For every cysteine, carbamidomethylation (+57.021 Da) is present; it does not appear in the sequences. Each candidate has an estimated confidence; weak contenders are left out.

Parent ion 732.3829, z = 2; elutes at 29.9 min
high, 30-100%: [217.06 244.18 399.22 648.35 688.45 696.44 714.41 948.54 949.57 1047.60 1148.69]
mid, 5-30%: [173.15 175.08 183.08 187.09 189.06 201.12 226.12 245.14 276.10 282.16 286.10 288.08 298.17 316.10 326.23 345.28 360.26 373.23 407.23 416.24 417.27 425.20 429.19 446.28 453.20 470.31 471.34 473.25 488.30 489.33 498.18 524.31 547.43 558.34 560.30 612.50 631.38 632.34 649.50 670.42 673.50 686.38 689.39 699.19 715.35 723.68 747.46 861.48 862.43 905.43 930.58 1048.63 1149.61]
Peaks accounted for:
  189.06 a(2)
  217.06 b(2)
  276.10 y(2)
  298.17 b(3)-H2O
  316.10 b(3)
  399.22 b(4)-H2O
  417.27 b(4)
  446.28 y(4)
  488.30 a(5)
  524.31 y(10)²⁺
  547.43 y(5)
  631.38 y(6)-NH3
  632.34 y(6)-NH3 isotope
  648.35 y(6)
  649.50 y(6) isotope
  723.68 precursor-H2O²⁺
  747.46 y(7)
  861.48 y(8)
  948.54 y(9)
  949.57 y(9) isotope
  1047.60 y(10)
  1048.63 y(10) isotope
  1148.69 y(11)
  1149.61 y(11) isotope
Match: TDVTVSNVTTGIEK
ID confidence: near certain
Competing matches: none found
Mods: none; Formula: C61H106N16O25; Theoretical neutral mass: 1462.7515 Da; Bond coverage: 10 of 13; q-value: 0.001; Measured neutral mass: 1462.751 Da

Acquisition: The sample: organism: enrichment culture (Acetobacterium wieringae and Comamonas sp.); material: cells; medium: H2/bicarbonate minimal medium; treatment: isoprene; time: 10 days. Digestion enzyme: trypsin. Spectra were recorded on Orbitrap Fusion Lumos using HCD fragmentation. Fragment m/z values are accurate only to about 0.5.